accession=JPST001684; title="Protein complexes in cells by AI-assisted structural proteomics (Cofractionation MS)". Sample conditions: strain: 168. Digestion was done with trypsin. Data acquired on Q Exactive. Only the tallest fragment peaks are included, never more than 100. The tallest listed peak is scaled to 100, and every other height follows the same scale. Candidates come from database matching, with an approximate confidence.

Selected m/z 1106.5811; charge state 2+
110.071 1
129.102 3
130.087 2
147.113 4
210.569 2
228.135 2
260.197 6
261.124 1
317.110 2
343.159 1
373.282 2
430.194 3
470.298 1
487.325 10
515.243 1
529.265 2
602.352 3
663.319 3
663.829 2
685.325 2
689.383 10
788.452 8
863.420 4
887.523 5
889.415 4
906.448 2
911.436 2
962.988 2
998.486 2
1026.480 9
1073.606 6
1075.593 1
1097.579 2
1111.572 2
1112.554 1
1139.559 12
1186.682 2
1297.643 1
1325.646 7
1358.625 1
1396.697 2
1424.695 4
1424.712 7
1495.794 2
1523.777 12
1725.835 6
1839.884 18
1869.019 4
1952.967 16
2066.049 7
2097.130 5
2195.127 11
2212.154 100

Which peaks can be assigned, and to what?
110.071  imm. H
129.102  y1-H2O
130.087  y1-NH3
147.113  y1
228.135  int(NL)
260.197  y2
317.110  int(SDN)
343.159  int(DNL)
373.282  y3
430.194  int(SDNL)
470.298  y4-NH3
487.325  y4
602.352  y5
663.319  b11(2+)
685.325  b6
689.383  y6
788.452  y7
863.420  b15(2+)
887.523  y8
889.415  b8
911.436  b16-H2O(2+)
998.486  a9
1026.480  b9
1073.606  y9
1097.579  precursor-H2O(2+)
1111.572  a10
1139.559  b10
1186.682  y10
1297.643  a11
1325.646  b11
1424.712  b12
1523.777  b13
1725.835  b15
1839.884  b16
1869.019  y16
1952.967  b17
2066.049  b18
2097.130  y18
2212.154  precursor

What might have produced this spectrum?
DLDRANGFHLWVVSDNLLK [99%]

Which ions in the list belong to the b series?
b6, b8, b9, b10, b11, b12, b13, b15, b16, b17 and b18.